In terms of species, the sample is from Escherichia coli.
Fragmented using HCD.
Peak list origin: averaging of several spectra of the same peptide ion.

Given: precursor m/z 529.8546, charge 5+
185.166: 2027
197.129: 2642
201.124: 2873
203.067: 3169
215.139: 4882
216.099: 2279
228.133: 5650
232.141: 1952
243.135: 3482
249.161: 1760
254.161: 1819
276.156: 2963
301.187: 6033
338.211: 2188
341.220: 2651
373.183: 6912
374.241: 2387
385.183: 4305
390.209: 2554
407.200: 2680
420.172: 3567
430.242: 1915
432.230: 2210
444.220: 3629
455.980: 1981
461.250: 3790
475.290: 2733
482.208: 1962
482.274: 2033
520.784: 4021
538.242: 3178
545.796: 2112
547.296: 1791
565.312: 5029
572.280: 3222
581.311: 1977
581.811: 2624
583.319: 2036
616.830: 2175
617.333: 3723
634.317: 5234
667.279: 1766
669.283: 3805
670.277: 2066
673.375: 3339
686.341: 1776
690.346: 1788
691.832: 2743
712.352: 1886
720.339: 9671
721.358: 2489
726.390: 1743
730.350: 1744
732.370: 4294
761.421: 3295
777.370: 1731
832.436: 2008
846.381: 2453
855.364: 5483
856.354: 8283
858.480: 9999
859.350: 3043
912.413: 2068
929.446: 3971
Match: RTDAQN[Deamidated]TAAYIGN[Deamidated]GDRAETYTGGLK (good, 90%)
Modified residues: deamidation on N6 and deamidation on N13
Calculated monoisotopic mass: 2644.2365 Da
Intensity explained: 29%
Order not fixed by the main ion series: R1-D3, N6-T7, A8-I11, G14-Y20, G22-K25
Explained peaks:
y(4): 374.241
y(5): 475.290
y(12)(2+): 634.317
y(13)(2+): 691.832
y(14)(2+): 720.339
y(18)(2+): 929.446
b(3): 373.183
b(4): 444.220
b(5): 572.280
b(6)-H2O: 669.283
b(6)-NH3: 670.277
b(9)-H2O: 912.413
b(10)-H2O(2+): 538.242
int TGG: 216.099
int GGL: 228.133